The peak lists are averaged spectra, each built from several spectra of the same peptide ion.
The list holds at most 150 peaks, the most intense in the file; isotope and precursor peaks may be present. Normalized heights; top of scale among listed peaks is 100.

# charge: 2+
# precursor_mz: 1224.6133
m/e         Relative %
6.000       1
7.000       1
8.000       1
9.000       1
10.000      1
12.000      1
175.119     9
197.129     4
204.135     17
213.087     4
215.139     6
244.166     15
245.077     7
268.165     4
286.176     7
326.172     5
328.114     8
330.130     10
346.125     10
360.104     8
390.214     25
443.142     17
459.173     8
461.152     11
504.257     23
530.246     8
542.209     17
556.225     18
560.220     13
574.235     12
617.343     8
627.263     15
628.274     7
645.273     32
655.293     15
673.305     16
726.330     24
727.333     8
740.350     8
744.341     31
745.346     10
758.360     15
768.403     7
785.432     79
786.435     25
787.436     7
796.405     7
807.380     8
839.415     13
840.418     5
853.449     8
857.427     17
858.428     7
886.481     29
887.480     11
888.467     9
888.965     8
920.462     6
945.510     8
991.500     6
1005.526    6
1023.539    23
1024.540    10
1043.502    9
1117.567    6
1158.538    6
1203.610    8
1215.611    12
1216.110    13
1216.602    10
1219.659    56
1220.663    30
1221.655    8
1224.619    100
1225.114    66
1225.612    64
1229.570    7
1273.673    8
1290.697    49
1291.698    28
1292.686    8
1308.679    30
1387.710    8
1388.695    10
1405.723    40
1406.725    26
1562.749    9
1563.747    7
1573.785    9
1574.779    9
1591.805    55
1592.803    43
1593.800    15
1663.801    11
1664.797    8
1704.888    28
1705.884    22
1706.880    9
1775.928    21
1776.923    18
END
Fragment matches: y2+ at 204.135, y3+ at 390.214, y4+ at 504.257, y5+ at 617.343, y7+ at 785.432, y8+ at 886.481, y9+ at 1023.539, y11+ at 1219.659, y12+ at 1290.697, y13+ at 1405.723, y14+ at 1591.805, y14++ at 796.405, y15+ at 1704.888, y16+ at 1775.928, y16++ at 888.467, y20++ at 1117.567, b3+ at 330.130, b4+ at 459.173, b5+ at 560.220, b6+ at 673.305, b7+ at 744.341, b8+ at 857.427, b9+ at 1043.502, b10+ at 1158.538, b11+ at 1229.570, b14+ at 1562.749, b15+ at 1663.801, y7-NH3+ at 768.403, y9-H2O+ at 1005.526, y12-NH3+ at 1273.673, y13-H2O+ at 1387.710, y13-NH3+ at 1388.695, y14-H2O+ at 1573.785, b5-H2O+ at 542.209, b6-H2O+ at 655.293, b7-H2O+ at 726.330, b8-H2O+ at 839.415, parent-H2O++ at 1215.611, parent++ at 1224.619, internal PV at 197.129, internal TL at 215.139, internal DE at 245.077, internal APV at 268.165, internal TLA at 286.176, internal DET-H2O at 328.114, internal DET at 346.125, internal DDE at 360.104, internal DDET at 461.152, b7-H2O+ iso1 at 727.333, b7+ iso1 at 745.346, y7+ iso1 at 786.435, y7+ iso2 at 787.436, b8-H2O+ iso1 at 840.418, b8+ iso1 at 858.428, y8+ iso1 at 887.480, y16++ iso1 at 888.965, y9+ iso1 at 1024.540, parent-H2O++ iso1 at 1216.110, parent-H2O++ iso2 at 1216.602, y11+ iso1 at 1220.663, y11+ iso2 at 1221.655, parent++ iso1 at 1225.114, parent++ iso2 at 1225.612, y12+ iso1 at 1291.698, y12+ iso2 at 1292.686, y13+ iso1 at 1406.725, b14+ iso1 at 1563.747, y14-H2O+ iso1 at 1574.779, y14+ iso1 at 1592.803, y14+ iso2 at 1593.800, b15+ iso1 at 1664.797, y15+ iso1 at 1705.884, y15+ iso2 at 1706.880, y16+ iso1 at 1776.923
Putative peptide: VDDETLALWDAPVHTPALNWGK (99%)
PTMs: none | Monoisotopic mass: 2447.2121 Da | Explained intensity: 85% | Backbone bonds with an ion: 17 of 21 | Protein match: PEP-dependent dihydroxyacetone kinase, dihydroxyacetone-binding subunit DhaK (dhaK, P76015) | Position in protein: 335-356 | Residues whose order the peaks leave open: V1-D2, P12-V13, P16-A17, G21-K22

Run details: Material from Escherichia coli was analysed. Fragmentation mode: HCD.